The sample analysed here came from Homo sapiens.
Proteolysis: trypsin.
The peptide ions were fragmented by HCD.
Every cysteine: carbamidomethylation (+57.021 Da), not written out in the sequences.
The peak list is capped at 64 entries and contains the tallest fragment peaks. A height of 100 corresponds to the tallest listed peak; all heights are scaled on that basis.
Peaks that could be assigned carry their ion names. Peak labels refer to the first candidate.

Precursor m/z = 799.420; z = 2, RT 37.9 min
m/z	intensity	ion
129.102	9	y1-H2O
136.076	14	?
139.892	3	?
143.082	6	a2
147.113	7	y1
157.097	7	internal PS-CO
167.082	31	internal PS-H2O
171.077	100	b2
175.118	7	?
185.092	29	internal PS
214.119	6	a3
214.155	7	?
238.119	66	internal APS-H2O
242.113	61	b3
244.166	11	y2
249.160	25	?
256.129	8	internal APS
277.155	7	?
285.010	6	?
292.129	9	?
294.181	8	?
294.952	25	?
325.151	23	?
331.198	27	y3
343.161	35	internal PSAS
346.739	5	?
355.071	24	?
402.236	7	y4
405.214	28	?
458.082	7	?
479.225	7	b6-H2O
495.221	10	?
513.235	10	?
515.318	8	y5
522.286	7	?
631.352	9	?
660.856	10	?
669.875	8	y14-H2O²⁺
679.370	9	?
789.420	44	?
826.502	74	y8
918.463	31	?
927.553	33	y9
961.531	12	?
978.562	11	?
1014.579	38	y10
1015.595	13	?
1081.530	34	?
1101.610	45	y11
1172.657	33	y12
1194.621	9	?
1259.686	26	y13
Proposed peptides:
1. [Acetyl]-GAAPSASSTPTIIASPK 90%
Mods: acetylation on the N-terminus; Chemical formula: C69H116N18O25; Theoretical neutral mass: 1596.8359 Da; Matched intensity: 63%; Backbone bonds with an ion: 13 of 16; Taxon: Homo sapiens; Measured neutral mass: 1596.825 Da; Residues whose order the peaks leave open: G1-A2, P10-I12